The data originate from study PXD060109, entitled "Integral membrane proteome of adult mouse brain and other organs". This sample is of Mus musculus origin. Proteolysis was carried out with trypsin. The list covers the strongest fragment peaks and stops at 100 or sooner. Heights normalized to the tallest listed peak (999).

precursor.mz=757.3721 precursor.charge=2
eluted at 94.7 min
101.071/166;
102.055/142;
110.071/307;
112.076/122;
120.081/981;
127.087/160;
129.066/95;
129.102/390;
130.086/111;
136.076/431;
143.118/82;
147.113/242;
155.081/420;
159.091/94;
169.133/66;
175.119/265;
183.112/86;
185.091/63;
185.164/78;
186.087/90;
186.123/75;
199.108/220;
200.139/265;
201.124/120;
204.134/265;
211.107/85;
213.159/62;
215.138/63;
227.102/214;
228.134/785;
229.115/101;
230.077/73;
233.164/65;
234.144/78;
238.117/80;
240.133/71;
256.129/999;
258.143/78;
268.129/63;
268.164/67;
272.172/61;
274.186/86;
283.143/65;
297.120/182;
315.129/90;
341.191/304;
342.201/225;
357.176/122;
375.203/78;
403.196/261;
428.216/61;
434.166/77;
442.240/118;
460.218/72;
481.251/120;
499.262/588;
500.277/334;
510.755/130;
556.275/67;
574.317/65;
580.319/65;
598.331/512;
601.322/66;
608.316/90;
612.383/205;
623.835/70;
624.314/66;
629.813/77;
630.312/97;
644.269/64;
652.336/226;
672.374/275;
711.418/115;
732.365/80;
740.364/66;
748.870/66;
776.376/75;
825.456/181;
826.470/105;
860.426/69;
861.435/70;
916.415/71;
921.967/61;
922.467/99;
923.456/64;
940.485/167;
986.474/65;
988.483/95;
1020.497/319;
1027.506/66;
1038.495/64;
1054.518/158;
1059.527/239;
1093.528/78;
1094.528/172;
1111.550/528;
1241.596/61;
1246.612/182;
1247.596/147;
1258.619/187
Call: [Formyl]-NIFGNDNIVGTHGK, probability 90%
PTMs: formylation on the N-terminus
Formula: C65H100N20O22
Backbone bonds with an ion: 12 of 13
Species: Mus musculus
Measured neutral mass: 1512.730 Da
Peak labels: 110.071 is immonium H, 120.081 is immonium F, 129.102 is y1-18, 130.086 is y1-17, 147.113 is y1, 185.164 is int(IV-28), 186.123 is y2-18, 204.134 is y2, 213.159 is int(IV), 228.134 is a2, 230.077 is int(ND), 238.117 is b2-18, 240.133 is int(VGT-18), 256.129 is b2, 258.143 is int(VGT), 341.191 is y3, 375.203 is a3, 403.196 is b3, 434.166 is int(FGND), 442.240 is y4, 460.218 is b4, 481.251 is y5-18, 499.262 is y5, 556.275 is y11^2+, 580.319 is y6-18, 598.331 is y6, 629.813 is y12^2+, 630.312 is y12^2+ M+1, 711.418 is y7, 825.456 is y8, 916.415 is b8, 922.467 is y9-18, 923.456 is y9-17, 940.485 is y9, 1054.518 is y10, 1093.528 is y11-18, 1094.528 is y11-17, 1111.550 is y11, 1241.596 is y12-17, 1258.619 is y12